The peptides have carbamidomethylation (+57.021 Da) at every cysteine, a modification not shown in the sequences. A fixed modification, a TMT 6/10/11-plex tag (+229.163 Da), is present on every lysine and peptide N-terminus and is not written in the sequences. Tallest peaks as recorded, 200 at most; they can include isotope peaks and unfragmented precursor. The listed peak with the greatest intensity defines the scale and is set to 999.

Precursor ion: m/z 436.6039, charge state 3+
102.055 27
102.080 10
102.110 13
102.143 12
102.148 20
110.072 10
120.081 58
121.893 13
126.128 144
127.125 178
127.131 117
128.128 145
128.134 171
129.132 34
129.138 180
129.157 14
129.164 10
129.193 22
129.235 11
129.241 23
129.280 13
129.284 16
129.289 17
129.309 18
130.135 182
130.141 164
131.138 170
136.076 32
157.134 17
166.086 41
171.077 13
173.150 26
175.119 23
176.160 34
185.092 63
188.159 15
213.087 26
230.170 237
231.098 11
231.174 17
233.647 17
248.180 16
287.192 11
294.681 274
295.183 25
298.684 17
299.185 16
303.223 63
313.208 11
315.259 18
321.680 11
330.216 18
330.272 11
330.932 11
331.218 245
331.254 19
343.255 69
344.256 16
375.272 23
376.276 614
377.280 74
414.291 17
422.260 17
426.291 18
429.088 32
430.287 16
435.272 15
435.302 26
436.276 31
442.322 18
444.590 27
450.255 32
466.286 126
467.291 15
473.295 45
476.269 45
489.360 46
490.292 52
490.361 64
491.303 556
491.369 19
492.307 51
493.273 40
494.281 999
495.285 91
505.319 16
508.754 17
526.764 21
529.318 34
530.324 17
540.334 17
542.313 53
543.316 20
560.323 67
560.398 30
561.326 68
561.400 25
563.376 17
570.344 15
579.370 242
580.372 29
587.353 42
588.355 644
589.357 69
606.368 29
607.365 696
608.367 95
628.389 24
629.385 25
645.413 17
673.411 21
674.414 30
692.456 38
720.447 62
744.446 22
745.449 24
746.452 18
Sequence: TYLLPDK
Probability: 0.99
Mass error: -0.3 ppm
Share of listed intensity explained: 79%
Cleavages seen: 6 of 6
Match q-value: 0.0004
Order not shown by the fragments: none
Peak identities: 494.281 b2, 607.365 b3, 588.355 y3, 376.276 y1, 491.303 y2, 294.681 y3++, 331.218 b1, 579.370 a3, 230.170 whole tag, 130.135 reporter ion, 129.138 reporter ion, 127.125 reporter ion, 128.134 reporter ion, 131.138 reporter ion, 130.141 reporter ion, 128.128 reporter ion, 126.128 reporter ion, 466.286 a2, 127.131 reporter ion, 608.367 b3 13C, 495.285 b2 13C, 377.280 y1 13C, 589.357 y3 13C, 303.223 a1, 185.092 PD-CO internal, 720.447 b4, 492.307 y2 13C, 476.269 b2-H2O, 473.295 y2-H2O, 692.456 a4, 129.132 reporter ion, 136.076 imm. Y, 580.372 a3 13C, 213.087 PD internal, 295.183 y3++ 13C, 231.174 whole tag 13C, 570.344 y3-H2O, 467.291 a2 13C

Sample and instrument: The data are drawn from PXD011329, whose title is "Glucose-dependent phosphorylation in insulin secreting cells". The sample comes from Rattus norvegicus. Recorded for this sample: strain: INS-1E; material: cell lysate; medium: Krebs-Ringer bicarbonate HEPES buffer; multiplexed conditions: high glucose 16.7 mM and low glucose 2.5 mM at 5, 30 and 60 min. Digestion enzyme: trypsin. Instrument | LTQ Orbitrap Elite.